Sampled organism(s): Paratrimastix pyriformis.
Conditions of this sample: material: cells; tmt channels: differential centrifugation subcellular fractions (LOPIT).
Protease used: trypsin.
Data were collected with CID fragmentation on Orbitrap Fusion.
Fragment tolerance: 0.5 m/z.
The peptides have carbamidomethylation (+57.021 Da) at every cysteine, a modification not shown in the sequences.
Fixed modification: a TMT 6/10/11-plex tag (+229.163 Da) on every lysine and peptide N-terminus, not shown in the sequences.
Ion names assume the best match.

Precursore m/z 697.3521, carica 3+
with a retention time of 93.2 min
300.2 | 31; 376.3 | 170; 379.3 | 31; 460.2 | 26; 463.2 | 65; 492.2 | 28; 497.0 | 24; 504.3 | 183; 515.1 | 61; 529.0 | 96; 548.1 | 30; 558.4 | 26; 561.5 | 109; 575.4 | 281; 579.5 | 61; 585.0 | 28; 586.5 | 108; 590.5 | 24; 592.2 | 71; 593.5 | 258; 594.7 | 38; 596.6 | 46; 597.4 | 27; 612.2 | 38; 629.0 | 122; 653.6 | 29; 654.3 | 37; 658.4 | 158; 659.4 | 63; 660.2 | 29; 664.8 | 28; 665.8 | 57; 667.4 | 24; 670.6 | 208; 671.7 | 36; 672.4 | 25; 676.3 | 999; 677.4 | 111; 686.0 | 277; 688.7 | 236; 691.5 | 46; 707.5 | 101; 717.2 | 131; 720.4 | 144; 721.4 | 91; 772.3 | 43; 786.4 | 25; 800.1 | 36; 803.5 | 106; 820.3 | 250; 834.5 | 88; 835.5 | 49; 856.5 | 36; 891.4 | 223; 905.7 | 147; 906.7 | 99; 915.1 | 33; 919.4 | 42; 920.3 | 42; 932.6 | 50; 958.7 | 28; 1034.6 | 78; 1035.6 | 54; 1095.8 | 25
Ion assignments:
379.3: y3 +GFR
492.2: y4 +L
720.4: y6 +PM
834.5: y7 +N
905.7: y8 +A
1034.6: y9 +E
586.5: y10++ +H
717.2: y12++ +NM[+15.9949]
658.4: b4
529.0: b7++ +NM[+15.9949]H
593.5: b8++ +E
629.0: b9++ +A
686.0: b10++ +N
856.5: b13++ +PML
659.4: b4 iso1
835.5: y7 iso1
906.7: y8 iso1
1035.6: y9 iso1
Matches:
  TLVDNM[+15.9949]HEANPMLGFR 99%
Monoisotopic mass: 2089.0288 Da; Precursor error: +2.7 ppm; Backbone bonds with an ion: 8 of 15; Residues the ladder does not order: T1-D4, N5-M6, P11-M12, G14-R16